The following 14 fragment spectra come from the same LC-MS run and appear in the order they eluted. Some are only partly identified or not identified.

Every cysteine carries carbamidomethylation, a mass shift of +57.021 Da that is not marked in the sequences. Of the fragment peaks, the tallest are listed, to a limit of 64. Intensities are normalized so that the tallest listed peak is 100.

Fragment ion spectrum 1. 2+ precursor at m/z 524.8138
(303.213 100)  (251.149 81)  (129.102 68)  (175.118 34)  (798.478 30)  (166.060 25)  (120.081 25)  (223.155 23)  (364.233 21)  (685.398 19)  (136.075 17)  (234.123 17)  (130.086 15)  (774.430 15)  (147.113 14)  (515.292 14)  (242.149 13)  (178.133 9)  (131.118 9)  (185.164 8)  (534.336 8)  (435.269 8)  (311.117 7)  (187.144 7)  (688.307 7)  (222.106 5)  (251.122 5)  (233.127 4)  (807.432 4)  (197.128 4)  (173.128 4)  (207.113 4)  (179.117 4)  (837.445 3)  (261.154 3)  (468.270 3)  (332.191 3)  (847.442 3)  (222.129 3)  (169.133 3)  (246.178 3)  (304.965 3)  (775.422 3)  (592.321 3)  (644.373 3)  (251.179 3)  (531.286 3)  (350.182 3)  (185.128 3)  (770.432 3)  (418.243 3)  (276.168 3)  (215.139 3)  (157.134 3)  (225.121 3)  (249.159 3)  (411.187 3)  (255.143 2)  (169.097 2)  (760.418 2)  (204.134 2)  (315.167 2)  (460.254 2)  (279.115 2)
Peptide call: LHLAVPN(deam)KR (prob. 99%)
PTMs: deamidation on N7 | Chemical formula: C47H81N15O12 | Theoretical neutral mass: 1047.6189 Da | Precursor error: -5.6 ppm | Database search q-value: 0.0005 | Observed mass: 1047.613 Da
Identified fragments: 175.12 = y1, 303.21 = y2, 418.24 = y3, 515.29 = y4, 685.40 = y6, 798.48 = y7, 468.27 = y8^2, 251.15 = b2, 364.23 = b3, 435.27 = b4, 534.34 = b5, 223.16 = a2, 157.13 = internal LA-28, 169.13 = internal VP-28, 185.13 = internal LA, 197.13 = internal VP

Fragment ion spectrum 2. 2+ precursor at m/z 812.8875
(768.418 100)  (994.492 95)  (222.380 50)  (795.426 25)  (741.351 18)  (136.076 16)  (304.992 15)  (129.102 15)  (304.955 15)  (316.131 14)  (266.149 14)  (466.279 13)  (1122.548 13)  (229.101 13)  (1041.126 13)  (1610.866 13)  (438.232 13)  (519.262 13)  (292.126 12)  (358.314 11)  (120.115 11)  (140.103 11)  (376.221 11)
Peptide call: MPSVSQPGVHTACPR selected as M+1 (prob. 90%)
PTMs: only the fixed ones | Chemical formula: C67H110N22O21S2 | Theoretical neutral mass: 1622.7657 Da | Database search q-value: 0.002 | Observed mass: 1623.760 Da (M+1 peak)
Identified fragments: 741.35 = y6, 994.49 = y9, 1122.55 = y10, 229.10 = b2, 316.13 = b3

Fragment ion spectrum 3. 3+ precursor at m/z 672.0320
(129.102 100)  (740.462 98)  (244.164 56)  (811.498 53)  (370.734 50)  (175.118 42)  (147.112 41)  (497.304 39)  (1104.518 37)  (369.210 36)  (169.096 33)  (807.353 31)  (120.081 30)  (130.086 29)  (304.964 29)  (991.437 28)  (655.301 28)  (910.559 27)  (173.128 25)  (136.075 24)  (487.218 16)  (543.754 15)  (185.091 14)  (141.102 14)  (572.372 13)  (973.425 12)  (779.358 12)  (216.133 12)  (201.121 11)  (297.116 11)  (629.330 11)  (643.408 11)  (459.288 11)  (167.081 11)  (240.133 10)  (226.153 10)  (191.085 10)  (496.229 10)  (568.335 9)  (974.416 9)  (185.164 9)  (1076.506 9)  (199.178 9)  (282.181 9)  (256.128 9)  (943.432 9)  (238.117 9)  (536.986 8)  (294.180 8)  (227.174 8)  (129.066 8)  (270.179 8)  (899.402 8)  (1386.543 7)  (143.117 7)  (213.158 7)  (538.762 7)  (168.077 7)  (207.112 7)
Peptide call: QGQETAVAPSLVAPALSKPK with a sodium ion in place of a proton (+21.982 Da) (unlocalised) (prob. 90%)
Observed mass: 2013.074 Da
Identified fragments: 147.11 = y1, 244.16 = y2, 459.29 = y4, 572.37 = y5, 643.41 = y6, 740.46 = y7, 370.73 = y7^2, 811.50 = y8, 910.56 = y9, 807.35 = b8, 991.44 = b10, 1104.52 = b11, 129.10 = y1-18, 130.09 = y1-17, 226.15 = y2-18, 168.08 = b2-18, 297.12 = b3-17, 973.43 = b10-18, 974.42 = b10-17, 779.36 = a8, 141.10 = internal AP-28, 167.08 = internal PS-18, 169.10 = internal AP, 173.13 = internal SL-28, 185.09 = internal PS, 185.16 = internal LV-28, 201.12 = internal SL, 213.16 = internal LV, 216.13 = internal SK, 238.12 = internal APS-18, 240.13 = internal APA, 256.13 = internal APS, 282.18 = internal PAL, 369.21 = internal APSL, 497.30 = internal PALSK

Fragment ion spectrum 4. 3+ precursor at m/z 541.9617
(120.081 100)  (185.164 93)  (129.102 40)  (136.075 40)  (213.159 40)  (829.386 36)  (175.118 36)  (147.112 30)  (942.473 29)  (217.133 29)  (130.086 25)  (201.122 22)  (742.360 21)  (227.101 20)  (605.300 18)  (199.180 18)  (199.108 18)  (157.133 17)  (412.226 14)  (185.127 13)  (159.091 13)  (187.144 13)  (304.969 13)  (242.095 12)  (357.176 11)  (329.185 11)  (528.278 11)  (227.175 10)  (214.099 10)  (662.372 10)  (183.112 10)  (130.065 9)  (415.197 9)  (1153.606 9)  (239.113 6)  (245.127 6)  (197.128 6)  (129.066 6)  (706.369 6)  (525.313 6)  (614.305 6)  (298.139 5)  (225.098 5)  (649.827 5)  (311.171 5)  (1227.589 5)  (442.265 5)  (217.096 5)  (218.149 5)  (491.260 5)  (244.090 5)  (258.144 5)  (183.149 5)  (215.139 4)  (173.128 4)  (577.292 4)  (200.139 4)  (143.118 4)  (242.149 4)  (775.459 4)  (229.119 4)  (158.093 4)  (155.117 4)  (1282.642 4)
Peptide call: VILAGN(deam)LLSHNTQSR (prob. 98%)
PTMs: deamidation on N6 | Chemical formula: C69H118N22O23 | Theoretical neutral mass: 1622.8740 Da | Precursor error: -6.6 ppm | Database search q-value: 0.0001 | Observed mass: 1622.863 Da
Identified fragments: 175.12 = y1, 491.26 = y4, 605.30 = y5, 742.36 = y6, 829.39 = y7, 415.20 = y7^2, 942.47 = y8, 528.28 = y9^2, 1227.59 = y11, 614.31 = y11^2, 649.83 = y12^2, 706.37 = y13^2, 213.16 = b2, 158.09 = y1-17, 245.13 = y2-17, 577.29 = y10-17^2, 185.16 = a2, 242.15 = internal LAG, 244.09 = internal AGN(deam), 357.18 = internal LAGN(deam)

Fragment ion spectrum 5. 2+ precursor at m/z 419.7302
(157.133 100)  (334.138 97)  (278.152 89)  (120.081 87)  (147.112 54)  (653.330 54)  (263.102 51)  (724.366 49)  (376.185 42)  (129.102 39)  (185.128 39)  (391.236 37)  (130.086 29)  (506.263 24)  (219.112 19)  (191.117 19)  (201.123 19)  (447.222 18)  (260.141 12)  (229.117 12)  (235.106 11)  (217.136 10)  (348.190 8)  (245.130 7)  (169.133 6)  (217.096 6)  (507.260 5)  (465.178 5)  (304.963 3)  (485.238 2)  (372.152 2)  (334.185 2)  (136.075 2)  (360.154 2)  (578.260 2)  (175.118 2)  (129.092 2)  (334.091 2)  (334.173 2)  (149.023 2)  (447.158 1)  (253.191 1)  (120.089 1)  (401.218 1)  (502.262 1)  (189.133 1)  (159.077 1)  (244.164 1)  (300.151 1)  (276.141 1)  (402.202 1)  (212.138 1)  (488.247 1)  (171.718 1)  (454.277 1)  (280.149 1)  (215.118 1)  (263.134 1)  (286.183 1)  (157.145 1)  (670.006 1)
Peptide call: LAFDIMK selected as M+1 (prob. 99%)
PTMs: none | Chemical formula: C39H64N8O10S | Theoretical neutral mass: 836.4466 Da | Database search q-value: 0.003 | Observed mass: 837.446 Da (M+1 peak)
Identified fragments: 147.11 = y1, 278.15 = y2, 391.24 = y3, 506.26 = y4, 653.33 = y5, 724.37 = y6, 185.13 = b2, 447.22 = b4, 129.10 = y1-18, 130.09 = y1-17, 260.14 = y2-18, 488.25 = y4-18, 157.13 = a2, 191.12 = internal AF-28, 201.12 = internal DI-28, 217.14 = internal IM-28, 219.11 = internal AF, 229.12 = internal DI, 235.11 = internal FD-28, 245.13 = internal IM, 263.10 = internal FD, 334.14 = internal AFD, 360.15 = internal DIM, 376.19 = internal FDI, 120.08 = immonium F

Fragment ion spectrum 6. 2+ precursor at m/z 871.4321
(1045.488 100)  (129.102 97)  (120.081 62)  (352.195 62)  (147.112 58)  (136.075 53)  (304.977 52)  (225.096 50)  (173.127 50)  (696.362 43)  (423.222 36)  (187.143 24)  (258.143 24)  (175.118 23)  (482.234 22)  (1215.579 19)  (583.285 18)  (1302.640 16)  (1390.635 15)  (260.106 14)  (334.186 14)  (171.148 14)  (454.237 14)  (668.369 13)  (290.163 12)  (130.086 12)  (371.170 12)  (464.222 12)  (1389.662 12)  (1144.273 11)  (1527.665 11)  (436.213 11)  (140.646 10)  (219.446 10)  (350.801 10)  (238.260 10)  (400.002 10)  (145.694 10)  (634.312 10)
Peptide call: TLHSSGLPFGSYAFEK selected as M+1 (prob. 90%)
PTMs: none | Chemical formula: C81H117N19O24 | Theoretical neutral mass: 1739.8519 Da | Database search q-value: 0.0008 | Observed mass: 1740.850 Da (M+1 peak)
Identified fragments: 147.11 = y1, 423.22 = y3, 1045.49 = y9, 1302.64 = y12, 1389.66 = y13, 352.20 = b3, 583.29 = b6, 696.36 = b7, 129.10 = y1-18, 130.09 = y1-17, 258.14 = y2-18, 334.19 = b3-18, 187.14 = a2, 668.37 = a7, 225.10 = internal HS, 120.08 = immonium F, 136.08 = immonium Y

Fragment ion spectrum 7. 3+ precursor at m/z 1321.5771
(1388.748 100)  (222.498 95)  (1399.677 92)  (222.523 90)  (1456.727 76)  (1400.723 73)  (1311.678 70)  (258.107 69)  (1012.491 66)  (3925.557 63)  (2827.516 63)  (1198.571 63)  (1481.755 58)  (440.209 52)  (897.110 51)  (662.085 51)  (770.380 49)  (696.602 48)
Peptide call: SSTLSLCCGGSNTNSSSSSSSGNMEGLLWNQGQMHGLK selected as M+2 (prob. 55%); alternatively something else (prob. 45%)
Observed mass: 3961.709 Da (M+2 peak)
Identified fragments: 1012.49 = y9, 1198.57 = y10, 1311.68 = y11, 1481.76 = y13, 258.11 = b3-18

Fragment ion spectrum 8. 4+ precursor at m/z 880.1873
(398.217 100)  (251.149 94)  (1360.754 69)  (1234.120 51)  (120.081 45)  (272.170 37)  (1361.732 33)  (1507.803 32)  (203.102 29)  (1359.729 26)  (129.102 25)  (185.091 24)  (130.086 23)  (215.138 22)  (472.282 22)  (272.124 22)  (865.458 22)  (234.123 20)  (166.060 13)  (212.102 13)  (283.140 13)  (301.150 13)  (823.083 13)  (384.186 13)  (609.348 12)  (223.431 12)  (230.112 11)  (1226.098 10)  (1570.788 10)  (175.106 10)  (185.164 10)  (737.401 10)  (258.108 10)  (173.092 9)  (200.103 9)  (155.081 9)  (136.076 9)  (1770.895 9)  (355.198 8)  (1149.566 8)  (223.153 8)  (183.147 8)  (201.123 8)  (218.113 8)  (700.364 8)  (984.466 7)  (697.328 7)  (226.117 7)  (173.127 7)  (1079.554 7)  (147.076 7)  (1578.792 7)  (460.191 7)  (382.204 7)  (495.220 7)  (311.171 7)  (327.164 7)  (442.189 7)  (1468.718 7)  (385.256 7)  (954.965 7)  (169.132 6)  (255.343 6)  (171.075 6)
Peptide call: TTSSTATAQTVPIDSFHSLSFTEQIQQHSLPR selected as M+2 (prob. 90%)
PTMs: none | Chemical formula: C152H239N43O53 | Theoretical neutral mass: 3514.7328 Da | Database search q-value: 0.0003 | Observed mass: 3516.720 Da (M+2 peak)
Identified fragments: 272.17 = y2, 385.26 = y3, 472.28 = y4, 609.35 = y5, 737.40 = y6, 865.46 = y7, 1570.79 = y13, 1770.90 = y15, 1234.12 = y21^2, 823.08 = y21^3, 203.10 = b2, 185.09 = b2-18, 272.12 = b3-18, 175.11 = a2, 283.14 = internal TAQ-18, 301.15 = internal TAQ, 697.33 = internal PIDSFH, 120.08 = immonium F

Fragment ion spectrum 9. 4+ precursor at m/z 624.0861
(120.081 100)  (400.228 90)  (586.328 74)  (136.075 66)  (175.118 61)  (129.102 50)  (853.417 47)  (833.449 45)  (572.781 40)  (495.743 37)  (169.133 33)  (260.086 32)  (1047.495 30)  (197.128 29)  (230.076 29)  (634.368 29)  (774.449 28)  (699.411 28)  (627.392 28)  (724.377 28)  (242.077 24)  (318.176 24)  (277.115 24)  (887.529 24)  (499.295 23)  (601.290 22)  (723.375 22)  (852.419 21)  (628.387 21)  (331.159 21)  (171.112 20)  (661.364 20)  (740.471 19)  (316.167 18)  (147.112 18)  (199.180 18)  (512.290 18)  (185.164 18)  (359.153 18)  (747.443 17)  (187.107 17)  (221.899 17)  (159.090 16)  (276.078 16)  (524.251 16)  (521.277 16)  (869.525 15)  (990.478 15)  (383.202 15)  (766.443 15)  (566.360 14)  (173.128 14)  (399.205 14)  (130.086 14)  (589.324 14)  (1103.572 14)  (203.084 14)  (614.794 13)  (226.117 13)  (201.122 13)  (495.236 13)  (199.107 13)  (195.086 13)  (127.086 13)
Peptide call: AAIHQILTENTPVFEQLSVPQR selected as M+2 (prob. 90%)
PTMs: none | Chemical formula: C111H179N31O34 | Theoretical neutral mass: 2490.3231 Da | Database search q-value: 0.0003 | Observed mass: 2492.315 Da (M+2 peak)
Identified fragments: 175.12 = y1, 400.23 = y3, 499.30 = y4, 586.33 = y5, 699.41 = y6, 1103.57 = y9, 521.28 = b5, 634.37 = b6, 747.44 = b7, 383.20 = y3-17, 120.08 = immonium F

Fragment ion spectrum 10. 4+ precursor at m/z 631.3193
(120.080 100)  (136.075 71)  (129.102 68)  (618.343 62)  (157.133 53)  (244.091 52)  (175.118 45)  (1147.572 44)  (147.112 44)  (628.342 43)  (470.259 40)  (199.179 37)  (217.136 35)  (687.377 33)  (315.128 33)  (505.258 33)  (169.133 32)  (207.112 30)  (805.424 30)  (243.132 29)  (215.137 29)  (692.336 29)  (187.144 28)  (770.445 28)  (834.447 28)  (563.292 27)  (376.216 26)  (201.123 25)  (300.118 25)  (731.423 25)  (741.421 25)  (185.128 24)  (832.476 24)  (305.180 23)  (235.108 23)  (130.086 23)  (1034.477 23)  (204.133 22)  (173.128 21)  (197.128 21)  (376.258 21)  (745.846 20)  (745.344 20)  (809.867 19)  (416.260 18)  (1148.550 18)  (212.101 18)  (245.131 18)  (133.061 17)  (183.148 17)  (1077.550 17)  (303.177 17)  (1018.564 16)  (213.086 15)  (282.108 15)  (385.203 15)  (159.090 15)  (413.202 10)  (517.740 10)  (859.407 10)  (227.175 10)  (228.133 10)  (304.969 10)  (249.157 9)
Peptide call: SFTPHQQAHIPN(deam)SIMTILEATGK (prob. 85%); alternatively something else (prob. 15%)
PTMs: deamidation on N12 | Chemical formula: C111H176N30O35S | Theoretical neutral mass: 2521.2635 Da | Precursor error: -6.1 ppm | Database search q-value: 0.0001 | Observed mass: 2521.248 Da
Identified fragments: 147.11 = y1, 204.13 = y2, 305.18 = y3, 376.22 = y4, 505.26 = y5, 618.34 = y6, 731.42 = y7, 832.48 = y8, 235.11 = b2, 1034.48 = b9, 517.74 = b9^2, 1147.57 = b10, 129.10 = y1-18, 130.09 = y1-17, 207.11 = a2, 282.11 = internal PN(deam)S-18, 300.12 = internal PN(deam)S, 413.20 = internal IPN(deam)S, 120.08 = immonium F

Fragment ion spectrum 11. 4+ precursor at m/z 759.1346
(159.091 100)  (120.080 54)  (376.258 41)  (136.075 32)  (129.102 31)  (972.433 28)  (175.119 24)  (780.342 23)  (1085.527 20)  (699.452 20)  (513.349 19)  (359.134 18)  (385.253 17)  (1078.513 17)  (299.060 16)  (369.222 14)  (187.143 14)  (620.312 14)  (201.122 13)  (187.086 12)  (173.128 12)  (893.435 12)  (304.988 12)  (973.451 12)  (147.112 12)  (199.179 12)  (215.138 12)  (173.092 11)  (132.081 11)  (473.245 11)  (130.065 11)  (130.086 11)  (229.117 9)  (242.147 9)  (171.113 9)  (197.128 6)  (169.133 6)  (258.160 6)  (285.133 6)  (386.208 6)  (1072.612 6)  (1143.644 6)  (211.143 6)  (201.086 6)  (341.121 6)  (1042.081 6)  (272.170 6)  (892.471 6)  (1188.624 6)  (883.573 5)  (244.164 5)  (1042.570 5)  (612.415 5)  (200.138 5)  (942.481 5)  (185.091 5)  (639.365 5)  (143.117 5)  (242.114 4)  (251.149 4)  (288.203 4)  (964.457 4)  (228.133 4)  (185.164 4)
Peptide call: GDWVEAEYWIRPGTWSSEAISVKPLR selected as M+1 (prob. 90%)
PTMs: none | Chemical formula: C140H206N36O40 | Theoretical neutral mass: 3031.5192 Da | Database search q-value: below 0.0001 | Observed mass: 3032.509 Da (M+1 peak)
Identified fragments: 175.12 = y1, 288.20 = y2, 385.25 = y3, 513.35 = y4, 612.42 = y5, 699.45 = y6, 883.57 = y8, 1042.08 = y18^2, 359.13 = b3, 341.12 = b3-18, 136.08 = immonium Y, 159.09 = immonium W

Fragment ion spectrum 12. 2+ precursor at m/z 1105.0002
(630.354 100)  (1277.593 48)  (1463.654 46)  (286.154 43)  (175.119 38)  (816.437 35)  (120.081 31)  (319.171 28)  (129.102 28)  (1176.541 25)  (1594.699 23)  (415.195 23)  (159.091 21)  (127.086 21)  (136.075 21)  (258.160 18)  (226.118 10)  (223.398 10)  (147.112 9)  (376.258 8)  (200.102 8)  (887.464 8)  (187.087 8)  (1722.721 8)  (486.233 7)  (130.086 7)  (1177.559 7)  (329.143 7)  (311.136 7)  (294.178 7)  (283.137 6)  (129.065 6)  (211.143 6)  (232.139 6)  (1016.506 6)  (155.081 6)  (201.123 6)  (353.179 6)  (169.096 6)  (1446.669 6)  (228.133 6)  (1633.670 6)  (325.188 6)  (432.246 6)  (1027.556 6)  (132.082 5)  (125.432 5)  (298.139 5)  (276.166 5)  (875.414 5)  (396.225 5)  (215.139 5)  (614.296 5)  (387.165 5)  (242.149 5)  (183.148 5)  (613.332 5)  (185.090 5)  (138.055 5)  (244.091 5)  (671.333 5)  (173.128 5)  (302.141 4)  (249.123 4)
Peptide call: VWEAQMWTCEAWPTLSGR selected as M+1 (prob. 99%)
PTMs: only the fixed ones | Chemical formula: C99H142N26O28S2 | Theoretical neutral mass: 2206.9928 Da | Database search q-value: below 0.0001 | Observed mass: 2207.986 Da (M+1 peak)
Identified fragments: 175.12 = y1, 232.14 = y2, 319.17 = y3, 630.35 = y6, 816.44 = y7, 887.46 = y8, 1016.51 = y9, 1176.54 = y10, 1277.59 = y11, 1463.65 = y12, 1594.70 = y13, 286.15 = b2, 415.20 = b3, 486.23 = b4, 614.30 = b5, 302.14 = y3-17, 613.33 = y6-17, 258.16 = a2, 173.13 = internal LS-28, 200.10 = internal AQ, 201.12 = internal LS, 215.14 = internal TL, 311.14 = internal EAQ-18, 329.14 = internal EAQ, 387.17 = internal WEA, 159.09 = immonium W

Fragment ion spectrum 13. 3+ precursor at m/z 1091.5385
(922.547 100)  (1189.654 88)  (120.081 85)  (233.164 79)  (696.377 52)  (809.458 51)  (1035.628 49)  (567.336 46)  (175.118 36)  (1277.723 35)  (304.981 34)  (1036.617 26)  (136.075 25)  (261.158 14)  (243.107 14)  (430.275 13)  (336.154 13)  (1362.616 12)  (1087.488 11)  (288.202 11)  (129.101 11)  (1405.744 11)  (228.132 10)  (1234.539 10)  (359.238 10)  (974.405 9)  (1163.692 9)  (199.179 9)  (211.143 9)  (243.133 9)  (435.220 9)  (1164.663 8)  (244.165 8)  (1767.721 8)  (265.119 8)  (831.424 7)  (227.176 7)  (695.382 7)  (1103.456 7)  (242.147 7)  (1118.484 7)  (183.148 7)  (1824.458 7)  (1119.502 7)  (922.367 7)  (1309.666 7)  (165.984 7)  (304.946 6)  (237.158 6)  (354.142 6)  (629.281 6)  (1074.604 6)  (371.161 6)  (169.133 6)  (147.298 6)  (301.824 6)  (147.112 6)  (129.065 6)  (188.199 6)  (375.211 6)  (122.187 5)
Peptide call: FLSDAN(deam)GMHLFQMGTDVQNQILLEHAALR selected as M+2 (prob. 90%)
PTMs: deamidation on N6 | Chemical formula: C143H224N40O44S2 | Theoretical neutral mass: 3269.5962 Da | Observed mass: 3271.594 Da (M+2 peak)
Identified fragments: 175.12 = y1, 288.20 = y2, 359.24 = y3, 430.28 = y4, 567.34 = y5, 696.38 = y6, 809.46 = y7, 922.55 = y8, 1035.63 = y9, 1163.69 = y10, 1277.72 = y11, 261.16 = b2, 974.41 = b9, 1087.49 = b10, 1234.54 = b11, 1362.62 = b12, 1118.48 = b20^2, 233.16 = a2, 199.18 = internal IL-28, 227.18 = internal IL, 228.13 = internal VQ, 242.15 = internal QI, 243.11 = internal QN, 243.13 = internal LE, 120.08 = immonium F

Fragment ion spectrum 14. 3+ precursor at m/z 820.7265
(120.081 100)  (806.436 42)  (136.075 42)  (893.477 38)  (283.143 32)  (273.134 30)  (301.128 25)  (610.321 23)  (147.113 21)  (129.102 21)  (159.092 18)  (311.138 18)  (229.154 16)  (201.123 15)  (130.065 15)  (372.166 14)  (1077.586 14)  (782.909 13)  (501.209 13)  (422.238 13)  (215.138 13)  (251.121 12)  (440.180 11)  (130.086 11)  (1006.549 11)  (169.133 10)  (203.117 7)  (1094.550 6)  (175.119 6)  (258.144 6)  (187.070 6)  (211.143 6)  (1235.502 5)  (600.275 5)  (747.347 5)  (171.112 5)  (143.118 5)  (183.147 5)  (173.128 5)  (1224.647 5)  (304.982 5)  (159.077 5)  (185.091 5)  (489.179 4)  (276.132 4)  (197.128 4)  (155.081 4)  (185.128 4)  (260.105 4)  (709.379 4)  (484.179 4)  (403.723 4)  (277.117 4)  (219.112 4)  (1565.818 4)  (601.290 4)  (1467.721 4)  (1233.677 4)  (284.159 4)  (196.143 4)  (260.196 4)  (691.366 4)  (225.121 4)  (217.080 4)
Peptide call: NWAEVFGEGNMFAISPVSTFQK selected as M+1 (prob. 99%)
PTMs: none | Chemical formula: C113H163N27O33S | Theoretical neutral mass: 2458.1627 Da | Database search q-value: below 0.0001 | Observed mass: 2459.158 Da (M+1 peak)
Identified fragments: 147.11 = y1, 422.24 = y3, 610.32 = y5, 709.38 = y6, 806.44 = y7, 403.72 = y7^2, 893.48 = y8, 1006.55 = y9, 1077.59 = y10, 1224.65 = y11, 301.13 = b2, 372.17 = b3, 501.21 = b4, 600.28 = b5, 747.35 = b6, 1235.50 = b11, 129.10 = y1-18, 130.09 = y1-17, 258.14 = y2-17, 691.37 = y6-18, 484.18 = b4-17, 273.13 = a2, 159.08 = internal GE-28, 169.13 = internal PV-28, 173.13 = internal IS-28, 185.09 = internal SP, 185.13 = internal AI, 187.07 = internal GE, 197.13 = internal PV, 201.12 = internal IS, 219.11 = internal FA, 276.13 = internal FQ, 284.16 = internal SPV, 120.08 = immonium F, 159.09 = immonium W

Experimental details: Sample from Mus musculus. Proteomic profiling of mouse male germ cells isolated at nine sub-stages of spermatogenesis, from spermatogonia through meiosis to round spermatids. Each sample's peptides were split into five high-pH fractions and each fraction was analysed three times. Experimental condition: material: male germ cells; fraction: fraction 4. The digesting enzyme was trypsin. Mass spectrometer Q Exactive HF, fragmentation HCD.